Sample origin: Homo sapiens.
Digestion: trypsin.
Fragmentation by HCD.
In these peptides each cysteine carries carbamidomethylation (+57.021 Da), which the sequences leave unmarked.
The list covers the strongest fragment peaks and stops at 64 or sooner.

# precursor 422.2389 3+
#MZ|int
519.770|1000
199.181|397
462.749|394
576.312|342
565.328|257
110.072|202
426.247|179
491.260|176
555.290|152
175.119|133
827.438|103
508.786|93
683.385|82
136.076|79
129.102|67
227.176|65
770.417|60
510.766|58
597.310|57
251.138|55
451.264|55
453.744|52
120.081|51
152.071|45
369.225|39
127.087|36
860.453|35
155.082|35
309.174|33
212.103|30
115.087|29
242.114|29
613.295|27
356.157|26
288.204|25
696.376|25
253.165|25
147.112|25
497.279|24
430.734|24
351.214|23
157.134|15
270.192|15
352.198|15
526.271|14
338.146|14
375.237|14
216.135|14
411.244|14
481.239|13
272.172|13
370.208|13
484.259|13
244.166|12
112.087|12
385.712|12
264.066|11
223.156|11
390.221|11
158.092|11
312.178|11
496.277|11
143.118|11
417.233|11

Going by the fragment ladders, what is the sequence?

Taking the precursor at m/z 422.2389 with its charge of 3+, we get a neutral mass of 1263.695 Da.

y ions: C-terminus first, starting mass water plus a proton (19.018):
y1 175.119: +156.101 = R
y2 272.172: +97.053 = P
y3 369.225: +97.053 = P
y4 426.247: +57.022 = G
y5 555.290: +129.043 = E
y6 683.385: +128.095 = K
y7 770.417: +87.032 = S
y8 827.438: +57.021 = G
What remains between the final y ion and the whole peptide (MH+)? 437.26 = a gap, left open

Together the steps give {437.26}GSKEGPPR, with each open stretch written as its mass.

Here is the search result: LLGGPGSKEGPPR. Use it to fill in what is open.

437.26 = LLGGP (calculated 437.264)
Peptide mass: 1263.694 Da (calculated).

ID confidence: 99%
Fragment assignments:
- Imm-R-NH3, 112.09
- int(GP-CO), 127.09
- int(GP), 155.08
- y1-NH3, 158.09
- y1, 175.12
- a2, 199.18
- int(GGP), 212.10
- int(SK), 216.14
- b2, 227.18
- int(PGS), 242.11
- y2, 272.17
- y3-H2O, 351.21
- y3-NH3, 352.20
- y3, 369.23
- int(PGSK), 370.21
- y7++, 385.71
- y4, 426.25
- y9-H2O++, 453.74
- y9++, 462.75
- y10++, 491.26
- y11-H2O++, 510.77
- y11++, 519.77
- y5, 555.29
- y12++, 576.31
- y6, 683.39
- y7, 770.42
- y8, 827.44